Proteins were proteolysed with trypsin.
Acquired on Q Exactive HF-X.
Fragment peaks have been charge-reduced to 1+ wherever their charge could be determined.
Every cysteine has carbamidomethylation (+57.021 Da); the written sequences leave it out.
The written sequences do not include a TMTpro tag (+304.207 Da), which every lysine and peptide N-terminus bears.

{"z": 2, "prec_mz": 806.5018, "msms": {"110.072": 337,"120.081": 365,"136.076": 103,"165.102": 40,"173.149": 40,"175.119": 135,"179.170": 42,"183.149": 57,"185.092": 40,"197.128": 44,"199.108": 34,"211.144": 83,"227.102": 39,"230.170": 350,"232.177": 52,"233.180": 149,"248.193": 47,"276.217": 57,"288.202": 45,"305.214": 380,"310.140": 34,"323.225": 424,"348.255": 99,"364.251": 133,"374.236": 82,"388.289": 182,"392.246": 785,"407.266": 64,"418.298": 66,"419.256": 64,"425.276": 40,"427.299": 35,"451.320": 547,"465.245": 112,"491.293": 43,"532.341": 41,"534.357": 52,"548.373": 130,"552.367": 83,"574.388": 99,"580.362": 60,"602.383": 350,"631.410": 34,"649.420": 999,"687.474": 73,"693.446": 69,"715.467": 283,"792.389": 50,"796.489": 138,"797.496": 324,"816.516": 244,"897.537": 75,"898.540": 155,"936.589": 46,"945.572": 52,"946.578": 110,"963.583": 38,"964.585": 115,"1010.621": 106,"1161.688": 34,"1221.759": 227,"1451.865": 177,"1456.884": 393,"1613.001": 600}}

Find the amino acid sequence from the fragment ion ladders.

Neutral mass 1610.989 Da (precursor m/z 806.5018, 2+).

y series, read from the C-terminus, starting from water plus a proton (19.018):
y1 451.320: +432.302 = K(+304.21)
y2 552.367: +101.047 = T
y3 649.420: +97.053 = P
y4 796.489: +147.069 = F
y5 897.537: +101.048 = T
y6 1010.621: +113.084 = L/I
Last y -> MH+ (whole peptide): 601.38 = unidentified residues

b series, read from the N-terminus, beginning at a proton (1.007):
b1 392.246: +391.239 = S with the terminal +304.21
b3 602.383: +210.137 = a gap (could be L/I + P, in either order)
b4 715.467: +113.084 = L/I
b5 816.516: +101.049 = T
b6 963.583: +147.067 = F
b8 1161.688: +198.105 = a gap (could be P + T, in either order)
MH+ - H2O - last b ion: 432.30 = K(+304.21)

Putting the steps together: S[210.137]LTFPTK. This is not a full sequence. Leu and Ile weigh the same, so both are written L.

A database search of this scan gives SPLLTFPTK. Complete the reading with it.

PL accounts for the 210.137 gap (calc. 210.137).
The whole peptide comes to 1610.989 Da, against 1610.989 measured.

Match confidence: confident
Peak annotations:
- 120.08: imm(F)
- 183.15: int. PL-CO
- 199.11: int. PT
- 211.14: int. PL
- 305.21: cleaved tag
- 364.25: a1
- 392.25: b1
- 425.28: int. PLLT
- 451.32: y1
- 534.36: y2-H2O
- 552.37: y2
- 574.39: a3
- 602.38: b3
- 631.41: y3-H2O
- 649.42: y3
- 687.47: a4
- 715.47: b4
- 796.49: y4
- 797.50: p-H2O²⁺
- 816.52: b5
- 897.54: y5
- 945.57: b6-H2O
- 963.58: b6
- 1010.62: y6
- 1161.69: b8